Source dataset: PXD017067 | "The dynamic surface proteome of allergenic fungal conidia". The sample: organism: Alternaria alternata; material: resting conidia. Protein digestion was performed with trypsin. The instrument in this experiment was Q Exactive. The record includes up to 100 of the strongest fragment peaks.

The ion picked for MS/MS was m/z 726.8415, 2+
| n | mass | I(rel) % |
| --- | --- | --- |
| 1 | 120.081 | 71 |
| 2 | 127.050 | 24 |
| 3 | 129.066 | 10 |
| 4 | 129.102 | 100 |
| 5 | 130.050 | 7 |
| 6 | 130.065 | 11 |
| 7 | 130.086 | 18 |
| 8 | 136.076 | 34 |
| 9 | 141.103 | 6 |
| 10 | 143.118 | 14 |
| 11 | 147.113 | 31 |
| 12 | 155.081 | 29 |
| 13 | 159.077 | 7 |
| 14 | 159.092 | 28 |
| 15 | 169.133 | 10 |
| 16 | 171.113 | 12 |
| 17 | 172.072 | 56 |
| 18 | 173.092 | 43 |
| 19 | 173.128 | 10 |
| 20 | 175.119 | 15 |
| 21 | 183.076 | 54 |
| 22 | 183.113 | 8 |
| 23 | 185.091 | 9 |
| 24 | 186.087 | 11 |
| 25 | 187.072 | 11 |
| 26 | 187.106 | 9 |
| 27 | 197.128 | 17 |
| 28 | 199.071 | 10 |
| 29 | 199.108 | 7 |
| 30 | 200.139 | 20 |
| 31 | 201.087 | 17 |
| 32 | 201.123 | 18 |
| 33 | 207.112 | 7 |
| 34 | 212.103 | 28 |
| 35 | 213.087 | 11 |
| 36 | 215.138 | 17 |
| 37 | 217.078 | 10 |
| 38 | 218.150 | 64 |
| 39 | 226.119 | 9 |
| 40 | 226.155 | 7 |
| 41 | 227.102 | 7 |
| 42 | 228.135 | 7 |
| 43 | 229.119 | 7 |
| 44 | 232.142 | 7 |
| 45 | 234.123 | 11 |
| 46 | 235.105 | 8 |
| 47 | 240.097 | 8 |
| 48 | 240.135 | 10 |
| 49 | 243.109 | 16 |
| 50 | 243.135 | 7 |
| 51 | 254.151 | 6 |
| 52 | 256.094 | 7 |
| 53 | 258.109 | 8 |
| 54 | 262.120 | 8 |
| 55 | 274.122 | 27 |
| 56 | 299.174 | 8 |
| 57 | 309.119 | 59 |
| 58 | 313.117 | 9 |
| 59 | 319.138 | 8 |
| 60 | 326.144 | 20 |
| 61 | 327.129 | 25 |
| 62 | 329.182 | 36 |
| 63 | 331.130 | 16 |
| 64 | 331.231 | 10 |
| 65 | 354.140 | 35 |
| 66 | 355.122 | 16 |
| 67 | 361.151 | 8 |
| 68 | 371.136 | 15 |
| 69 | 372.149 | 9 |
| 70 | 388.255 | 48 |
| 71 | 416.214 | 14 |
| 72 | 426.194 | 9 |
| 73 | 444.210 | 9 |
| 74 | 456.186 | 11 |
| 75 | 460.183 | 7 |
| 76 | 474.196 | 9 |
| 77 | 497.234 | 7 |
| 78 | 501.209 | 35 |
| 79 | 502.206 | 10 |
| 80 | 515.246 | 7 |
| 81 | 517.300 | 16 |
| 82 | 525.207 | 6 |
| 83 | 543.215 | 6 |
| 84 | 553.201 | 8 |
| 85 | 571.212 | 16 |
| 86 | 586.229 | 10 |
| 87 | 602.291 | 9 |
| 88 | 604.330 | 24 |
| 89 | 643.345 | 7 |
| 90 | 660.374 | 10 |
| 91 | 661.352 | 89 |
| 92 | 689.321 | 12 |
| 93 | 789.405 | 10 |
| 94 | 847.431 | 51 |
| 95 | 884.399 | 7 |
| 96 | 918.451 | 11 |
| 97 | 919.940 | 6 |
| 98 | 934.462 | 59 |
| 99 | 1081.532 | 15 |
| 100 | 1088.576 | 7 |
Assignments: y1-H2O = 129.102, y7 = 661.352, Imm-F = 120.081, y2 = 218.150, y9 = 934.462, GN internal = 172.072, b2-H2O = 183.076, y8 = 847.431, y4 = 388.255, a2 = 173.092, b4-H2O = 354.140, b5-H2O = 501.209, y1 = 147.113, Imm-W = 159.092, y6 = 604.330, y2-H2O = 200.139, y2-NH3 = 201.123, y1-NH3 = 130.086, b2 = 201.087, AGN internal = 243.109, b4-NH3 = 355.122, y5 = 517.300, y10 = 1081.532, GI-CO internal = 143.118, GI internal = 171.113, EG internal = 187.072, NF-CO internal = 234.123, AG internal = 129.066, y3 = 331.231, b4 = 372.149, NF internal = 262.120, b3 = 258.109, b3-H2O = 240.097, GNF internal = 319.138, y7-H2O = 643.345, EG-CO internal = 159.077, WGSE internal = 460.183
Assignment: EAGNFSWGSEGIAK
Confidence: 99%
Alternative assignments: none found
PTMs: none
Formula: C64H93N17O22
Precursor error: +0.2 ppm
Explained intensity: 57%
Bonds covered: 12 of 13
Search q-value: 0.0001
Termini: one end was not made by the enzyme
Order not shown by the fragments: E1-A2